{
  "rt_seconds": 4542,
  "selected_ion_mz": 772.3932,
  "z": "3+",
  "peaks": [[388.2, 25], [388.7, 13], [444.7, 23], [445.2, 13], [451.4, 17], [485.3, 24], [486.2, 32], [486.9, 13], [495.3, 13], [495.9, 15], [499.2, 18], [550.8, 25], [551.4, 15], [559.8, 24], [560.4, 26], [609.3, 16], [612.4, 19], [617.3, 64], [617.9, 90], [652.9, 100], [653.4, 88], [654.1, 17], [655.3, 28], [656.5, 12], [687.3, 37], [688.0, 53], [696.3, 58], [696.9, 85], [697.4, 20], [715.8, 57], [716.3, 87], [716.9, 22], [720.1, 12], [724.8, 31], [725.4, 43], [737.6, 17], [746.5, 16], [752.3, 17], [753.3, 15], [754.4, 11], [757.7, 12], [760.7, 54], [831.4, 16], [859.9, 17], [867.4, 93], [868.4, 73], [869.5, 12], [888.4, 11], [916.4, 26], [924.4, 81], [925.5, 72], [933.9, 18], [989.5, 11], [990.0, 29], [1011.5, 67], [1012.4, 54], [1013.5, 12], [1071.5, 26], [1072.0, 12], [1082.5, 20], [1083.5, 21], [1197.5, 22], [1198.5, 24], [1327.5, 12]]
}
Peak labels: 388.2 (b4++), 444.7 (b5++), 485.3 (y3), 495.3 (b6++), 499.2 (b2), 559.8 (b7++), 612.4 (b3), 617.3 (b8++), 652.9 (b9++), 655.3 (y5), 687.3 (b10-H2O++), 696.9 (b10++), 715.8 (b11-H2O++), 725.4 (b11++), 859.9 (b14++), 867.4 (y7), 888.4 (b5), 916.4 (b15++), 924.4 (y8), 989.5 (b6 or b16++), 1011.5 (y9), 1012.4 (y9 iso1), 1082.5 (y10), 1197.5 (y11)
First choice: [+304.2071]-GHLYLTEDASGPN[+0.9840]GLFYR
P(correct): 90%
Next best: none
Mods: a TMTpro tag on the N-terminus and deamidation on N13; Monoisotopic mass: 2314.1555 Da; Error: +1.0 ppm; Cleavages seen: 13 of 17; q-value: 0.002; Protein: Secreted protein (KY5_1819c, A0A291Q5S1)

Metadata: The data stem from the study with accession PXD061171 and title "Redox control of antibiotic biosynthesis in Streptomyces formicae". Derived from Streptomyces formicae. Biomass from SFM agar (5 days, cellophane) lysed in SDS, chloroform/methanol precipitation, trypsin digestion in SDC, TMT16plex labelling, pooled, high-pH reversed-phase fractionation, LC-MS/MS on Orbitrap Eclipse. Sample conditions: material: whole-cell biomass; medium: SFM agar; time: 5 days growth. The proteins underwent trypsin digestion. Acquisition: CID on Orbitrap Eclipse. The fragment scans are low resolution (about ±0.5 m/z).